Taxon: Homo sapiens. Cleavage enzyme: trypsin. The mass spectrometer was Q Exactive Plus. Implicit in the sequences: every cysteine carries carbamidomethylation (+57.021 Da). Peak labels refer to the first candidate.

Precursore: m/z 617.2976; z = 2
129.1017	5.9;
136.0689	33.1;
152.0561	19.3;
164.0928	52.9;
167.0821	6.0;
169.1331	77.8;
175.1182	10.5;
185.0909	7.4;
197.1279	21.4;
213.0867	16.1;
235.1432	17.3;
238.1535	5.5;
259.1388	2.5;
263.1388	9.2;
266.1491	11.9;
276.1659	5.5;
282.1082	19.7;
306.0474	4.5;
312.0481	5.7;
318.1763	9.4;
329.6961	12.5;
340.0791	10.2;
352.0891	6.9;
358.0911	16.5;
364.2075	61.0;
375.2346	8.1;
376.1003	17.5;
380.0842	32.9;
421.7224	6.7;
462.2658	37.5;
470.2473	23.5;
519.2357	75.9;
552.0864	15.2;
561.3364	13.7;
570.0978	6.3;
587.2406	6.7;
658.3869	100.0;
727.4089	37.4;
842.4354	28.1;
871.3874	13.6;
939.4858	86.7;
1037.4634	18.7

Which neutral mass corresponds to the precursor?
It comes to 1232.581 Da, via (m/z − 1.00728) × 2.

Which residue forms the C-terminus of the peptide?
Arginine, written R.

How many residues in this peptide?
11 residues.

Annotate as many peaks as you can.
y(1) 175.1182, y(2) 276.1659, y(3) 375.2346, y(4) 462.2658, y(5) 561.3364, y(6) 658.3869, y(6)^2+ 329.6961, y(9) 1037.4634, y(9)^2+ 519.2357, b(2) 197.1279, y(2)-17 259.1388, y(7)-98 727.4089, y(7)-98^2+ 364.2075, y(8)-98 842.4354, y(8)-98^2+ 421.7224, y(9)-98 939.4858, y(9)-98^2+ 470.2473, a(2) 169.1331, PD-28 internal 185.0909, PD internal 213.0867, PDS(ph) internal 380.0842

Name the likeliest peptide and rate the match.
PVPDS(ph)PVSVTR
Assignment confidence: 0.99
Other possibilities: n/a

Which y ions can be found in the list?
y1, y2, y3, y4, y5, y6 and y9.

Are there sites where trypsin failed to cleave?
None were missed.

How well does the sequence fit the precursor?
The mass error is +0.3 ppm, as the calculated m/z is 617.2974.